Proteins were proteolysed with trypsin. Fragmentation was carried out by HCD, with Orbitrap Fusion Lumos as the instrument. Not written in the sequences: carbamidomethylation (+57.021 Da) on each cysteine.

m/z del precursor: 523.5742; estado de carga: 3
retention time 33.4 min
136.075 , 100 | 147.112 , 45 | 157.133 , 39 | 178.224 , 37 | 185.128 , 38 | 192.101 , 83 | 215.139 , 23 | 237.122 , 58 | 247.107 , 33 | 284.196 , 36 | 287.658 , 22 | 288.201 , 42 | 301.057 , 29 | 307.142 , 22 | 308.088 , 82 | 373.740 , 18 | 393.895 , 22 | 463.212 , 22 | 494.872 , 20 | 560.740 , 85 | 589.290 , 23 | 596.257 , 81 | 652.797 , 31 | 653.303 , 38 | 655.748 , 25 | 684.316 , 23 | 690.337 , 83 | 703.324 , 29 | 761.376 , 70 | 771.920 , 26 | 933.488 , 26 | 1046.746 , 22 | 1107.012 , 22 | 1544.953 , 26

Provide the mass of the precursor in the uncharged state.
Using (m/z − 1.00728) × 3, the mass is 1567.701 Da.

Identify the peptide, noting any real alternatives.
YTLAADM(ox)THEICK
Match confidence: 99%

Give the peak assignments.
immonium Y = 136.08; y1 = 147.11; a2 = 237.12; b2-H2O = 247.11; y2 = 307.14; y9++ = 560.74; y10++ = 596.26; y11++ = 652.80; y11++ 13C = 653.30; y12++ = 703.32
Apparently also in the isolation window: IGLATADDIR (2+), giving b3 = 284.20; y2 = 288.20; y5 = 589.29; y6 = 690.34; y7 = 761.38